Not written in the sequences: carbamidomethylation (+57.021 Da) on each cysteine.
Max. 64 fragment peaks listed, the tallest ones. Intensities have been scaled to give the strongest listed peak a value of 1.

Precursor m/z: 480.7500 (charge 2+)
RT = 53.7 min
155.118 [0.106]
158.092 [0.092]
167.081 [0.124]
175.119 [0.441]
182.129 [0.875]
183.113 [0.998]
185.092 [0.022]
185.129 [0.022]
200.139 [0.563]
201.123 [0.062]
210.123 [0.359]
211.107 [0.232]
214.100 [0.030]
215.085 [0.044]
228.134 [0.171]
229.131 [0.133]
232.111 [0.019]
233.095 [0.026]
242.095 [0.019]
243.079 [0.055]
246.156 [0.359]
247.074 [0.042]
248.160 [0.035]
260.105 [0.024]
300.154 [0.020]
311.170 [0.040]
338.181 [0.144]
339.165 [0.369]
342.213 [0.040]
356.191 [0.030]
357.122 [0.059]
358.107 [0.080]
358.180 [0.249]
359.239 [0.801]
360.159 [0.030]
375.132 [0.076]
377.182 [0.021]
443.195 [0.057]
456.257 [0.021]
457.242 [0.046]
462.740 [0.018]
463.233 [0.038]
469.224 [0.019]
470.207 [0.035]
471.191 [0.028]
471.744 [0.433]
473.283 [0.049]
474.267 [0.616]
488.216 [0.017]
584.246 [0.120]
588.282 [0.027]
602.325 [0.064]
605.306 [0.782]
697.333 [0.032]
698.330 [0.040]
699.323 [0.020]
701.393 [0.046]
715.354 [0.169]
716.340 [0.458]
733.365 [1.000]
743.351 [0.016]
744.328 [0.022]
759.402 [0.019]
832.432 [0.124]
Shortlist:
1. QVQMDIAR, probability 0.99
Modified residues: none
Precursor mass error: -0.4 ppm
Taxon: Ruegeria pomeroyi
Neutral mass: 959.485 Da
Order not shown by the fragments: none
Assigned peaks: 158.092 y1-NH3; 175.119 y1; 185.129 IA internal; 200.139 a2; 210.123 b2-H2O; 211.107 b2-NH3; 228.134 b2; 229.131 y2-NH3; 232.111 QM-CO internal; 246.156 y2; 247.074 MD internal; 260.105 QM internal; 300.154 DIA internal; 338.181 b3-H2O; 339.165 b3-NH3; 342.213 y3-NH3; 356.191 b3; 358.180 y6-H2O^2; 359.239 y3; 375.132 QMD internal; 456.257 y4-H2O; 457.242 y4-NH3; 469.224 b4-H2O; 470.207 b4-NH3; 471.744 parent-H2O^2; 474.267 y4; 488.216 QMDI internal; 584.246 b5-H2O; 588.282 y5-NH3; 605.306 y5; 697.333 b6-H2O; 716.340 y6-NH3; 733.365 y6; 832.432 y7
Further peaks fit a co-eluting peptide: EMVEANLR, 2+, precursor 481.24. Ions: 360.159 b3; 473.283 y4; 602.325 y5; 701.393 y6

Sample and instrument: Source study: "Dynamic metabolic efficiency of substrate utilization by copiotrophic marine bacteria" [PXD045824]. The study's record names Alteromonas macleodii and Ruegeria pomeroyi DSS-3. The sample: strain: DSS-3; material: cells; medium: acetate. Proteins were digested with trypsin. Mass spectrometer used: Orbitrap Fusion.